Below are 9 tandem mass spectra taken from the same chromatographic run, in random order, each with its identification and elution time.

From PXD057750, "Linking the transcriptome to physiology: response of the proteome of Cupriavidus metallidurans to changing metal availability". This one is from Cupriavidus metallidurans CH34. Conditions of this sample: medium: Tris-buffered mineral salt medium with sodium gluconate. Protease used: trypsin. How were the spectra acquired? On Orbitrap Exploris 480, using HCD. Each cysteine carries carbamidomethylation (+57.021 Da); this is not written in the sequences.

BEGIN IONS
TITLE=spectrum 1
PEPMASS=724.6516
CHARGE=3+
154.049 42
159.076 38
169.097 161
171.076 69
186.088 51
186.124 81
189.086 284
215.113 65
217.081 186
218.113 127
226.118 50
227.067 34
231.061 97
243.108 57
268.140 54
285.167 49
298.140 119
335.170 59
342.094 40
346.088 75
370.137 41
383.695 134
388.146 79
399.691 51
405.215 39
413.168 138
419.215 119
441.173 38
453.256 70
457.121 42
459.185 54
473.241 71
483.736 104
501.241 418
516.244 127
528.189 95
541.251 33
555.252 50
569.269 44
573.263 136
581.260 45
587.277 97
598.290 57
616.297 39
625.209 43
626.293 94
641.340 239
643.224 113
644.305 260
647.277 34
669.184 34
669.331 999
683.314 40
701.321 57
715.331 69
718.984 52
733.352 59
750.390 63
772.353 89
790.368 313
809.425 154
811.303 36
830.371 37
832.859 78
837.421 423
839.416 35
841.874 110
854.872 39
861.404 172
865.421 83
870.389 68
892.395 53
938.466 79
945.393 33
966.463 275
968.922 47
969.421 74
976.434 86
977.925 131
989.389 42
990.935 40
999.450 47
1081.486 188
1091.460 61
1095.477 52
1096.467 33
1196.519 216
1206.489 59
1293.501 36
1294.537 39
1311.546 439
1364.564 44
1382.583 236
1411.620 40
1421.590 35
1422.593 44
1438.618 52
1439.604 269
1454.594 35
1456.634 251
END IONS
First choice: SEQRPAPAEDDDAGKDTGGGAGA - 99%
Interpreted peaks: 218.11 y3 +AGA, 733.35 y9, 790.37 y10 +G, 861.40 y11 +A, 976.43 y12 +D, 1091.46 y13 +D, 1206.49 y14 +D, 217.08 b2 +SE, 501.24 b4 +QR, 598.29 b5 +P, 669.33 b6 +A, 335.17 b6++, 383.70 b7++ +P, 837.42 b8 +A, 419.22 b8++, 966.46 b9 +E, 483.74 b9++, 1081.49 b10 +D, 541.25 b10++, 1196.52 b11 +D, 1311.55 b12 +D, 1382.58 b13 +A, 1439.60 b14 +G, 841.87 b16++ +KD, 892.40 b17++ +T, 977.93 b20++ +GGG, 715.33 y9-H2O, 772.35 y10-H2O, 647.28 b12-H2O++, 1364.56 b13-H2O, 1421.59 b14-H2O, 832.86 b16-H2O++, 968.92 b20-H2O++, 189.09 a2, 641.34 a6, 809.43 a8, 938.47 a9, 718.98 p-NH3+++, 159.08 int TG, 169.10 int PA, 186.09 int GGA, 186.12 int GK, 231.06 int DD, 243.11 int GGGA, 285.17 int QR, 298.14 int PAE, 346.09 int DDD, 413.17 int PAED, 453.26 int QRPA, 581.26 int PAPAED, 643.22 int PAEDDD, 969.42 b20-H2O++ iso1, 1422.59 b14-H2O iso1
RT (min): 20.2

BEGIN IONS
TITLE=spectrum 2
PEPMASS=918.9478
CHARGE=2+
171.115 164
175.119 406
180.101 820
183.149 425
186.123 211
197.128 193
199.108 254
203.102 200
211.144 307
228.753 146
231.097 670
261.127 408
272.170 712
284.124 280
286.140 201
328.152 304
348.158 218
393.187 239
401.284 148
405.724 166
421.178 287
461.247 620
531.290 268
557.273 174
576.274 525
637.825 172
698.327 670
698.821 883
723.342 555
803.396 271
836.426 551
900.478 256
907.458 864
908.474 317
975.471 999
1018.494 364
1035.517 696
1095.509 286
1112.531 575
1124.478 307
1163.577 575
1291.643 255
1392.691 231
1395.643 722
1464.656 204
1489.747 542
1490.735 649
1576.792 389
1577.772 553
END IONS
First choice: LM[Oxidation]SPTQQQALFDNTAR - 99%
Interpreted peaks: 175.12 y1 +R, 461.25 y4 +NTA, 576.27 y5 +D, 723.34 y6 +F, 836.43 y7 +L, 907.46 y8 +A, 1035.52 y9 +Q, 1163.58 y10 +Q, 1291.64 y11 +Q, 1392.69 y12 +T, 1489.75 y13 +P, 1576.79 y14 +S, 261.13 b2 +LM[Oxidation], 348.16 b3 +S, 1018.49 y9-NH3, 197.13 b2-CH4SO, 286.14 int SPT
RT (min): 64.9

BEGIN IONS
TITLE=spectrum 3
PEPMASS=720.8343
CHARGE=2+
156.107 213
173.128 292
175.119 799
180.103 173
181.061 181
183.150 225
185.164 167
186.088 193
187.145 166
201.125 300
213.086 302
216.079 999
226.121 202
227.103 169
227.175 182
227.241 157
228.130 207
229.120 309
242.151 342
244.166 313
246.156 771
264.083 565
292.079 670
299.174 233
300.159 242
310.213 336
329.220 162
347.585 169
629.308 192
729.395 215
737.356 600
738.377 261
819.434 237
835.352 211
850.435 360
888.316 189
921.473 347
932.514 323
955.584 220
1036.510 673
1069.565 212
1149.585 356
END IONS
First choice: CMIDALTAGFDAR - 99%
Interpreted peaks: 175.12 y1 +R, 246.16 y2 +A, 737.36 y7, 850.44 y8 +L, 921.47 y9 +A, 1036.51 y10 +D, 1149.59 y11 +I, 292.08 b2 +CM, 264.08 a2
RT (min): 106.8

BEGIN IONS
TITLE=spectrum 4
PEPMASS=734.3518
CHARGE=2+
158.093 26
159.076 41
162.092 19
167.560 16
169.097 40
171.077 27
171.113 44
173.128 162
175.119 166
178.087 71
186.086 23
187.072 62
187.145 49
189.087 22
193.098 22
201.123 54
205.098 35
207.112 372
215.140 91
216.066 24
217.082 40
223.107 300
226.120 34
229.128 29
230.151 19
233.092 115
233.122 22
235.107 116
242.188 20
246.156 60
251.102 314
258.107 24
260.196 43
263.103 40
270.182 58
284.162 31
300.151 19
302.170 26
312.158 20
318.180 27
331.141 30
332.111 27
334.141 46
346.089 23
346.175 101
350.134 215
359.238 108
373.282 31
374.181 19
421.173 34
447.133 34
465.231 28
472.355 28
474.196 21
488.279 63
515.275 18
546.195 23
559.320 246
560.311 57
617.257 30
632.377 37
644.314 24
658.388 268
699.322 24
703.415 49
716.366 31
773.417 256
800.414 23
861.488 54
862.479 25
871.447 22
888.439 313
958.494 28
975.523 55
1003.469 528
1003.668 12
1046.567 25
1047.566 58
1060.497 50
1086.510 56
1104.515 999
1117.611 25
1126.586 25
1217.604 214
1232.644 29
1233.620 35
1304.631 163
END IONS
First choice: YSITDDDVAELAR - 99%
Interpreted peaks: 175.12 y1 +R, 246.16 y2 +A, 359.24 y3 +L, 488.28 y4 +E, 559.32 y5 +A, 658.39 y6 +V, 773.42 y7 +D, 888.44 y8 +D, 1003.47 y9 +D, 1104.52 y10 +T, 1217.60 y11 +I, 1304.63 y12 +S, 251.10 b2 +YS, 465.23 b4 +IT, 158.09 y1-NH3, 229.13 y2-NH3, 1086.51 y10-H2O, 233.09 b2-H2O, 346.18 b3-H2O, 223.11 a2, 171.11 int VA, 173.13 int SI-CO, 187.15 int IT-CO, 189.09 int TD-CO, 201.12 int SI, 215.14 int IT, 217.08 int TD, 284.16 int SIT-H2O, 302.17 int SIT, 332.11 int TDD, 346.09 int DDD, 447.13 int TDDD
RT (min): 79.8

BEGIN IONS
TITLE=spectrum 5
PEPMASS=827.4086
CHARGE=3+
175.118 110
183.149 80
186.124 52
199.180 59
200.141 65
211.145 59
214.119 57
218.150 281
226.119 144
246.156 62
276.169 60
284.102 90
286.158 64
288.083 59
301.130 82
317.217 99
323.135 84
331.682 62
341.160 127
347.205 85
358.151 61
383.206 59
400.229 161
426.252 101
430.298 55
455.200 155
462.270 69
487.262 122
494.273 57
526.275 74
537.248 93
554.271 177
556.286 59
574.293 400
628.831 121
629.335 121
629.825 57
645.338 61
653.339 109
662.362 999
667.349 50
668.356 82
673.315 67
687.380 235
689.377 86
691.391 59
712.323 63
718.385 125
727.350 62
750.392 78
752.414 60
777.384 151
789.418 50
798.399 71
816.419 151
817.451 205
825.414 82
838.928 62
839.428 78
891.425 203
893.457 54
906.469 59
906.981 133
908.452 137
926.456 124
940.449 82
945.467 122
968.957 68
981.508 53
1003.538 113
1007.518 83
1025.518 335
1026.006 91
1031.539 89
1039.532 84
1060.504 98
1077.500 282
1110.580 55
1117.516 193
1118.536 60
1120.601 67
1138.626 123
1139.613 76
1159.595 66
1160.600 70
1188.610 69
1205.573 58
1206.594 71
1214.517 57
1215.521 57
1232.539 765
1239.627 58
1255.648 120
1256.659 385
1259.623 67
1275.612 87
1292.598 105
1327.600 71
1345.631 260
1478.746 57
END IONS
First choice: KSFVAGQVWNASQWNDPAFTAR - 99%
Interpreted peaks: 175.12 y1 +R, 246.16 y2 +A, 347.21 y3 +T, 494.27 y4 +F, 662.36 y6 +PA, 331.68 y6++, 777.38 y7 +D, 891.43 y8 +N, 1077.50 y9 +W, 1205.57 y10 +Q, 1292.60 y11 +S, 462.27 b4, 718.39 b7 +AGQ, 817.45 b8 +V, 1003.54 b9 +W, 1188.61 b11 +NA, 645.34 y6-NH3, 1060.50 y9-NH3, 1345.63 y12-H2O, 673.32 y12-H2O++, 400.23 b8-H2O++, 629.34 b12-H2O++, 629.83 b12-NH3++
Apparently also in the isolation window: LPGWNVVVDNKPGAGGNIGSDIVAK [z=3] - 211.15 b2, 218.15 y2, 317.22 y3, 430.30 y4, 667.35 b6, 689.38 y7
RT (min): 103.3

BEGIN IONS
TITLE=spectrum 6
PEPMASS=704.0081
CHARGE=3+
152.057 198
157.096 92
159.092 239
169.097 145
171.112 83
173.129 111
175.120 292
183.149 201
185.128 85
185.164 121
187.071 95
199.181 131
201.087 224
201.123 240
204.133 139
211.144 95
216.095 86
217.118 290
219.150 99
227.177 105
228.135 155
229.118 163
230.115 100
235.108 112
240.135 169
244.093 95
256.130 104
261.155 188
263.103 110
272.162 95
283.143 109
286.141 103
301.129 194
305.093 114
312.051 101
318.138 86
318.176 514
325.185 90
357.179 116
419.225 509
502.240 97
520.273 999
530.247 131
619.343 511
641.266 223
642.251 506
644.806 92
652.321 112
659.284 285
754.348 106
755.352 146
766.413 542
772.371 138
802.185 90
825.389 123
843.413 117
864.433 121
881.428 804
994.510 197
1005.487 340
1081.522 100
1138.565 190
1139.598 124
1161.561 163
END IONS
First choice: QTWNEIAEGSLDFVTTGGGK - 99%
Interpreted peaks: 204.13 y2 +GK, 261.16 y3 +G, 318.18 y4 +G, 419.23 y5 +T, 520.27 y6 +T, 619.34 y7 +V, 766.41 y8 +F, 881.43 y9 +D, 994.51 y10 +L, 1138.57 y12 +GS, 230.12 b2 +QT, 659.28 b5 +WNE, 772.37 b6 +I, 843.41 b7 +A, 641.27 b5-H2O, 642.25 b5-NH3, 754.35 b6-H2O, 825.39 b7-H2O, 173.13 int SL-CO, 185.13 int IA, 187.07 int EG, 201.09 int AE, 201.12 int SL, 229.12 int LD, 235.11 int DF-CO, 244.09 int NE, 263.10 int DF, 301.13 int WN, 357.18 int NEI, 159.09 imm(W)
RT (min): 122.5

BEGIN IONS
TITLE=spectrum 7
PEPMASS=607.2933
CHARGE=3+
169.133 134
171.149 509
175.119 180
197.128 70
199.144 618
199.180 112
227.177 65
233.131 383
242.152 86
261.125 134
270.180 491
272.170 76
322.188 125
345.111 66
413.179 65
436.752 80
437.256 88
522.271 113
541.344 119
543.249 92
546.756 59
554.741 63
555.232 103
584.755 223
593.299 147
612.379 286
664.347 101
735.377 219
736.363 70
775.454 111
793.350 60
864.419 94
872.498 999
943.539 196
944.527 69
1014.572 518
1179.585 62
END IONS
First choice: M[Oxidation]IATAHDSLEAAAAEFR - 99%
Interpreted peaks: 175.12 y1 +R, 322.19 y2 +F, 522.27 y4 +AE, 593.30 y5 +A, 664.35 y6 +A, 735.38 y7 +A, 864.42 y8 +E, 1179.59 y11 +DSL, 261.13 b2 +M[Oxidation]I, 543.25 b10++, 197.13 b2-CH4SO, 413.18 b8-H2O++, 233.13 a2
RT (min): 76.4

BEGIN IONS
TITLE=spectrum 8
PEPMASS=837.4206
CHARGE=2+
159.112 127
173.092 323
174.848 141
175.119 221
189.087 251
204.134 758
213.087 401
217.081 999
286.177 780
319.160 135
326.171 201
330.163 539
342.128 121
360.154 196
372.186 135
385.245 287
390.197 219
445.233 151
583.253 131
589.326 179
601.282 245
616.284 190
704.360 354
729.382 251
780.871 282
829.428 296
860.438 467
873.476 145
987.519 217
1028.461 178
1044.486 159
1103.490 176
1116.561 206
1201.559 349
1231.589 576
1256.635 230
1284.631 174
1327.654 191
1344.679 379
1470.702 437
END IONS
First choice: SELLDENDRVIADGK - 99%
Interpreted peaks: 204.13 y2 +GK, 319.16 y3 +D, 390.20 y4 +A, 873.48 y8, 987.52 y9 +N, 1116.56 y10 +E, 1231.59 y11 +D, 1344.68 y12 +L, 729.38 y13++ +L, 217.08 b2 +SE, 330.16 b3 +L, 1284.63 b11, 1470.70 b13 +AD, 372.19 y4-H2O, 1327.65 y12-NH3, 189.09 a2
RT (min): 52.8

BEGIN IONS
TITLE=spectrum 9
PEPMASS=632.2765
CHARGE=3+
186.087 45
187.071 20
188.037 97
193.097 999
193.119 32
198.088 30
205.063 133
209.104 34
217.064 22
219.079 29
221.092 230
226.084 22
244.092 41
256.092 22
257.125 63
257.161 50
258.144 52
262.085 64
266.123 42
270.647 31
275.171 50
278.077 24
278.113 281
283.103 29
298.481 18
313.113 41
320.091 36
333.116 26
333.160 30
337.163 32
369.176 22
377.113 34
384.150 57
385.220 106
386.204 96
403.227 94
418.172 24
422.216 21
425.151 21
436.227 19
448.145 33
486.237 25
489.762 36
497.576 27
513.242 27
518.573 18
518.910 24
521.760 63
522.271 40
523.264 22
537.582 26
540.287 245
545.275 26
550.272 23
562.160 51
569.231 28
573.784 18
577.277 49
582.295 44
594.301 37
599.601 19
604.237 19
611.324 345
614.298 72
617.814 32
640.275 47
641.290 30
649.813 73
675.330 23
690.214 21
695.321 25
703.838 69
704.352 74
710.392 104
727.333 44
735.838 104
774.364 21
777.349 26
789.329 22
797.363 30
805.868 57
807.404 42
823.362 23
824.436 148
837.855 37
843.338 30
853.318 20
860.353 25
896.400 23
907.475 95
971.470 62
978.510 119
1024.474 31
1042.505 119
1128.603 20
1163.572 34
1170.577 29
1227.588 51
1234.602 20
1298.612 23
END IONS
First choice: GYGM[Oxidation]GDAGQAM[Oxidation]NVAHQQK - 99%
Interpreted peaks: 275.17 y2 +QK, 403.23 y3 +Q, 540.29 y4 +H, 270.65 y4++, 611.32 y5 +A, 710.39 y6 +V, 824.44 y7 +N, 971.47 y8 +M[Oxidation], 486.24 y8++, 1042.51 y9 +A, 521.76 y9++, 1170.58 y10 +Q, 1227.59 y11 +G, 614.30 y11++, 1298.61 y12 +A, 649.81 y12++, 735.84 y14++ +GD, 837.86 y16++ +GM[Oxidation], 221.09 b2 +GY, 278.11 b3 +G, 425.15 b4 +M[Oxidation], 853.32 b9, 257.16 y2-H2O, 258.14 y2-NH3, 385.22 y3-H2O, 386.20 y3-NH3, 523.26 y4-NH3, 594.30 y5-NH3, 807.40 y7-NH3, 907.48 y8-CH4SO, 978.51 y9-CH4SO, 489.76 y9-CH4SO++, 513.24 y9-NH3++, 577.28 y10-NH3++, 582.30 y11-CH4SO++, 617.81 y12-CH4SO++, 703.84 y14-CH4SO++, 727.33 y14-NH3++, 805.87 y16-CH4SO++, 418.17 b5-CH4SO, 604.24 b7-CH4SO, 860.35 b10-CH4SO, 193.10 a2, 186.09 int GQ, 187.07 int DA, 205.06 int GM[Oxidation], 209.10 int AH, 219.08 int AM[Oxidation], 244.09 int GDA, 257.13 int QQ, 262.09 int M[Oxidation]N, 266.12 int HQ, 320.09 int M[Oxidation]GD, 337.16 int AHQ, 377.11 int GM[Oxidation]GD, 422.22 int NVAH, 436.23 int VAHQ
RT (min): 23.3